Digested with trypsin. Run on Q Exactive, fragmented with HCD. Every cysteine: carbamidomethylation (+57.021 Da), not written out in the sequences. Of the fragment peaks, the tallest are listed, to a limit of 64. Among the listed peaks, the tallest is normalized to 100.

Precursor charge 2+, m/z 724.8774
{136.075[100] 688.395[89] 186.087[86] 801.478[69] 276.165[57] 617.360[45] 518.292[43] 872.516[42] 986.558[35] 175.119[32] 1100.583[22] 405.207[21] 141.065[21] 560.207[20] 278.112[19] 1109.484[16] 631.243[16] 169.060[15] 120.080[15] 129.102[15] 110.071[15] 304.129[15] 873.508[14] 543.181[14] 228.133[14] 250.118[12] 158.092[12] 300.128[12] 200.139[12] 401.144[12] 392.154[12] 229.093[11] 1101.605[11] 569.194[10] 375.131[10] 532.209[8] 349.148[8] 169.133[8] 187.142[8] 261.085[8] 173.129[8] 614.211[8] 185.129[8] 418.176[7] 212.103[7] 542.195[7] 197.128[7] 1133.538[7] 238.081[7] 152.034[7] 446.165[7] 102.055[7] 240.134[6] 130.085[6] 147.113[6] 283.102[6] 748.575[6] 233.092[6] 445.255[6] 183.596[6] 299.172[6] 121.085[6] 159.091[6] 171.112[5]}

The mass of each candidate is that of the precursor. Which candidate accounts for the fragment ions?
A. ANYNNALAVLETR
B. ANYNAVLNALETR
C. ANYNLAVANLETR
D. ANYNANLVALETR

Result: A, ANYNNALAVLETR. Matching b and y ions: 11 for A, 7 for B, 7 for C and 9 for D.

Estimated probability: 0.99
Assigned peaks: 136.075 (Y immonium), 688.395 (y6), 186.087 (b2), 801.478 (y7), 276.165 (y2), 617.360 (y5), 518.292 (y4), 872.516 (y8), 986.558 (y9), 175.119 (y1), 405.207 (y3), 560.207 (b5-NH3), 278.112 (NY internal), 631.243 (b6-NH3), 169.060 (b2-NH3), 250.118 (NY-CO internal), 158.092 (a2), 300.128 (NNA internal), 392.154 (NYN internal), 229.093 (NN internal), 349.148 (b3), 185.129 (AL internal), 446.165 (b4-NH3), 102.055 (E immonium), 299.172 (NAL internal), 171.112 (AV internal)